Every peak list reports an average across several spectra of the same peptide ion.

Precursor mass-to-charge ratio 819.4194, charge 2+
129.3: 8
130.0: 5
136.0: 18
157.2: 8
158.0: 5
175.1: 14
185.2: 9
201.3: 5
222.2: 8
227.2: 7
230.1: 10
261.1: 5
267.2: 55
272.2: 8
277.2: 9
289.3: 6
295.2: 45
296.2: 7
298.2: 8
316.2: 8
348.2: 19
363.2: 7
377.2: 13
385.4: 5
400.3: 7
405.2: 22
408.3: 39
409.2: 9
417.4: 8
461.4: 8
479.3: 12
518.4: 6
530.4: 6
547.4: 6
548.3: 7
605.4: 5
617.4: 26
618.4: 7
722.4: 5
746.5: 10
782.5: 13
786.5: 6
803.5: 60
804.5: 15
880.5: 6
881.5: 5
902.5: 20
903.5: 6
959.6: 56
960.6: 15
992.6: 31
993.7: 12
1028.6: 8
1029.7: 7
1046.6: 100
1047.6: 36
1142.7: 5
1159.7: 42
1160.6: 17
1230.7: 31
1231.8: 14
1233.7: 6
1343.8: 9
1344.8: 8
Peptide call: MYLALSGVGESIQNR (99%)
Modifications: none; Calculated mass: 1636.8243 Da; Order not fixed by the main ion series: M1-Y2
Fragment annotation:
129.3: 8 [?]
130.0: 5 [?]
136.0: 18 [?]
157.2: 8 [y1-18]
158.0: 5 [?]
175.1: 14 [y1]
185.2: 9 [?]
201.3: 5 [?]
222.2: 8 [?]
227.2: 7 [?]
230.1: 10 [?]
261.1: 5 [?]
267.2: 55 [a2]
272.2: 8 [y2-17]
277.2: 9 [b2-18]
289.3: 6 [y2]
295.2: 45 [b2]
296.2: 7 [?]
298.2: 8 [?]
316.2: 8 [?]
348.2: 19 [?]
363.2: 7 [?]
377.2: 13 [?]
385.4: 5 [?]
400.3: 7 [y3-17]
405.2: 22 [?]
408.3: 39 [b3]
409.2: 9 [b3 iso1]
417.4: 8 [y3]
461.4: 8 [b4-18]
479.3: 12 [b4]
518.4: 6 [?]
530.4: 6 [y4]
547.4: 6 [?]
548.3: 7 [?]
605.4: 5 [?]
617.4: 26 [y5]
618.4: 7 [y5 iso1]
722.4: 5 [?]
746.5: 10 [y6]
782.5: 13 [?]
786.5: 6 [y7-17]
803.5: 60 [y7]
804.5: 15 [y7 iso1]
880.5: 6 [?]
881.5: 5 [?]
902.5: 20 [y8]
903.5: 6 [y8 iso1]
959.6: 56 [y9]
960.6: 15 [y9 iso1]
992.6: 31 [?]
993.7: 12 [?]
1028.6: 8 [y10-18]
1029.7: 7 [?]
1046.6: 100 [y10]
1047.6: 36 [y10 iso1]
1142.7: 5 [y11-17]
1159.7: 42 [y11]
1160.6: 17 [y11 iso1]
1230.7: 31 [y12]
1231.8: 14 [y12 iso1]
1233.7: 6 [?]
1343.8: 9 [y13]
1344.8: 8 [y13 iso1]

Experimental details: The sample analysed here came from Zea mays. Fragmentation type: HCD. Low-resolution MS/MS; allow 0.5 m/z on fragment masses.